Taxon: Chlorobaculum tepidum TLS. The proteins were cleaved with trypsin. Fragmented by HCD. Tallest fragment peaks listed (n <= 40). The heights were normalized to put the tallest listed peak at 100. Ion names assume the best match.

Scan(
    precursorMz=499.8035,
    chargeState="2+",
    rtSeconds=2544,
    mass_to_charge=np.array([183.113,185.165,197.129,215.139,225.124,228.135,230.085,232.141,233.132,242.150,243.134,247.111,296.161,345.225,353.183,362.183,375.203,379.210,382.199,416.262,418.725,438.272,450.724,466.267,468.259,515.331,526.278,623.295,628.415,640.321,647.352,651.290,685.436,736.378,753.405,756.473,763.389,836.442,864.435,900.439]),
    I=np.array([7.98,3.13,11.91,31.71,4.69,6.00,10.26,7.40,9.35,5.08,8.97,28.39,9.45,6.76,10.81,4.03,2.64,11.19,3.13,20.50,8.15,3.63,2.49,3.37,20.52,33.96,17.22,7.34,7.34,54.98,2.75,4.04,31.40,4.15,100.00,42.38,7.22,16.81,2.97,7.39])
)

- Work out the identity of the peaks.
  215.14 -> a2, 225.12 -> b2-H2O, 228.14 -> internal VAG, 242.15 -> internal LAG, 243.13 -> b2, 296.16 -> b3-H2O, 345.23 -> y3, 353.18 -> b4-H2O, 416.26 -> y4, 466.27 -> b5-H2O, 515.33 -> y5, 628.42 -> y6, 685.44 -> y7, 756.47 -> y8

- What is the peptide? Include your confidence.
  ELAGLVAGLR
Estimated confidence: very strong, 99%
Apparently also in the isolation window: VM[Oxidation]INFFGR (2+, m/z 500.26): 232.14 -> y2, 247.11 -> b2, 379.21 -> y3, 526.28 -> y4, 640.32 -> y5, 753.41 -> y6, 900.44 -> y7